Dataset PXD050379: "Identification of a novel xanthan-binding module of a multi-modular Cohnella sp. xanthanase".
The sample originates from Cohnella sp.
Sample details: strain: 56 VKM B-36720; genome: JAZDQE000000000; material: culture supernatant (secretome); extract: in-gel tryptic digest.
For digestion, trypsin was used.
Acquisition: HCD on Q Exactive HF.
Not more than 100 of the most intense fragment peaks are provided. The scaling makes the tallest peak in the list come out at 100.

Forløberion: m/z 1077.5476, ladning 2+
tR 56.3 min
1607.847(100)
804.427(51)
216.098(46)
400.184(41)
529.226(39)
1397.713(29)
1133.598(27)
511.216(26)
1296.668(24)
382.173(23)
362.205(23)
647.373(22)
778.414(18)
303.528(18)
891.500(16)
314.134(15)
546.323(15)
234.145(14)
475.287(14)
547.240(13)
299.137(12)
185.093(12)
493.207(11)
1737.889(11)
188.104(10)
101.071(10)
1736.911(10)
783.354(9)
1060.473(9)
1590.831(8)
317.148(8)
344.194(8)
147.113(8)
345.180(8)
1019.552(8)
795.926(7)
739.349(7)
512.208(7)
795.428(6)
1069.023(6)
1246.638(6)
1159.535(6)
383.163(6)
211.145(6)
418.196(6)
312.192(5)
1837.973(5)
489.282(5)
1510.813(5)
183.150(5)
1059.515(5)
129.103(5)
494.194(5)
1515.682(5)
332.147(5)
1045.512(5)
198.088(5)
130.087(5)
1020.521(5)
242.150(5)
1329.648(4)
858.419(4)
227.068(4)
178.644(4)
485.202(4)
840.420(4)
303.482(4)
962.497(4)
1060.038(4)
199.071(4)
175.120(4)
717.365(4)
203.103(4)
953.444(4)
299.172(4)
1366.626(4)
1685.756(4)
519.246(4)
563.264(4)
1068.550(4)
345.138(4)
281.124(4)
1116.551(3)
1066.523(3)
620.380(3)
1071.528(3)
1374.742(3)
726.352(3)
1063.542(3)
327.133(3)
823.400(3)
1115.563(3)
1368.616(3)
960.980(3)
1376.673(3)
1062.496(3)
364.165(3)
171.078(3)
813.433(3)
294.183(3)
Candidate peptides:
1) NTTTEPLTYNQLMTAIQSK	very strong, 99%
PTMs: none; Molecular formula: C92H152N24O33S; Calculated monoisotopic mass: 2153.0674 Da; Share of listed intensity explained: 72%; Cleavages seen: 18 of 18; Protein: ATP-dependent zinc metalloprotease FtsH (ftsH, A0ABT6TR96); Protein positions: 29-47; Stretches of unproven order: none
Annotation: 147.113 y1, 234.145 y2, 362.205 y3, 475.287 y4, 546.323 y5, 647.373 y6, 778.414 y7, 891.500 y8, 1019.552 y9, 1133.598 y10, 1296.668 y11, 1397.713 y12, 1510.813 y13, 1607.847 y14, 804.427 y14²⁺, 1736.911 y15, 1020.521 y18²⁺, 216.098 b2, 317.148 b3, 418.196 b4, 547.240 b5, 858.419 b8, 1376.673 b12, 129.103 y1-H2O, 130.087 y1-NH3, 344.194 y3-H2O, 345.180 y3-NH3, 1590.831 y14-NH3, 795.428 y14-H2O²⁺, 795.926 y14-NH3²⁺, 960.980 y17-H2O²⁺, 198.088 b2-H2O, 199.071 b2-NH3, 299.137 b3-H2O, 400.184 b4-H2O, 529.226 b5-H2O, 840.420 b8-H2O, 188.104 a2, 519.246 a5, 1068.550 precursor-H2O²⁺, 1069.023 precursor-NH3²⁺, 183.150 internal PL-CO, 185.093 internal TT-H2O, 203.103 internal TT, 211.145 internal PL, 242.150 internal QL, 294.183 internal PLT-H2O, 312.192 internal PLT, 314.134 internal TTE-H2O, 332.147 internal TTE, 101.071 imm. Q